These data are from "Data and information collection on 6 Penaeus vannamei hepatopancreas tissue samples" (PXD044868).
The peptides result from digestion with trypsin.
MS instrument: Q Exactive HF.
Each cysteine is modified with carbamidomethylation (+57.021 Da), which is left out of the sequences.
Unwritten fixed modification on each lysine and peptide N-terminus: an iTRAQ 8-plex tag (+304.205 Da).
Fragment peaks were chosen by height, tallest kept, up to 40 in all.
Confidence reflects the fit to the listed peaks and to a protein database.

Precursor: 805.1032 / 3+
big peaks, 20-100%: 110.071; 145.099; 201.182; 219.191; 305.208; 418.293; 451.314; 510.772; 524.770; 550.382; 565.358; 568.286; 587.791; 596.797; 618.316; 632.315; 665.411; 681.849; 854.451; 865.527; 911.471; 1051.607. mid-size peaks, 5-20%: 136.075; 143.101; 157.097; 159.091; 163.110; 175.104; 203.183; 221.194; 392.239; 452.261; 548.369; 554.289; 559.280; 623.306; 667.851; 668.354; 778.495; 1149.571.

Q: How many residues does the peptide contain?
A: 17 residues.

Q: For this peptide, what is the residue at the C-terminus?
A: Lysine, symbol K.

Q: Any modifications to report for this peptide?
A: None to report.

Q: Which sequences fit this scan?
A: LGTYDGHSGAVWSIDVK
Posterior probability: 0.99
Alternative assignments: nothing close

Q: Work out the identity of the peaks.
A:
632.315 b10++
451.314 y1
110.071 immonium H
596.797 b9++
587.791 b9-H2O++
550.382 y2
418.293 b1
911.471 b6
865.527 y5
665.411 y3
1051.607 y6
568.286 b8++
681.849 b11++
524.770 b7++
854.451 b5
159.091 immonium W
559.280 b8-H2O++
778.495 y4
136.075 immonium Y
623.306 b10-H2O++
548.369 a3

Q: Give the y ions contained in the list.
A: y1, y2, y3, y4, y5 and y6.